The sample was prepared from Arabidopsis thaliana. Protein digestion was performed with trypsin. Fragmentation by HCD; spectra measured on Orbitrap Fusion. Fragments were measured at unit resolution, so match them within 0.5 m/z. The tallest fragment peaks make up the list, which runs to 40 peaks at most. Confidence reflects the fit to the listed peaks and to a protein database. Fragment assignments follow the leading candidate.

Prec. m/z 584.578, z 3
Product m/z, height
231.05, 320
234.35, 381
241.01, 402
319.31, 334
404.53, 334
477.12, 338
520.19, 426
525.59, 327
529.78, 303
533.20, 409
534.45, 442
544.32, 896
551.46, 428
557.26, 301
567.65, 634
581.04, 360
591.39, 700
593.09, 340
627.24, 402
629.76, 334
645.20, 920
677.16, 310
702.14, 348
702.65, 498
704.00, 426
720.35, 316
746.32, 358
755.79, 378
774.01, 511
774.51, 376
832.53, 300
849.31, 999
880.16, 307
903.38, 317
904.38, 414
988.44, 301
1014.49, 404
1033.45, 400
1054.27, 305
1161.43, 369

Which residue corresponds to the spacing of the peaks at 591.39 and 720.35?
The spacing of 128.96 matches glutamate (E), whose residue mass is 129.04.

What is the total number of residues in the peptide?
15 residues in total.

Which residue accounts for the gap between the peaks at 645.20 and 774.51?
Observed difference: 129.31. Matching residue: glutamate (E). Residue mass: 129.04.

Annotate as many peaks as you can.
234.35 -> y2+, 477.12 -> y5+, 544.32 -> b4+, 591.39 -> y6+, 645.20 -> b5+, 720.35 -> y7+, 774.51 -> b6+, 849.31 -> y8+, 903.38 -> b7+, 1161.43 -> b9+

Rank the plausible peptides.
* EREETEEEENGGESK | almost certain

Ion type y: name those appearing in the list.
y2, y5, y6, y7 and y8.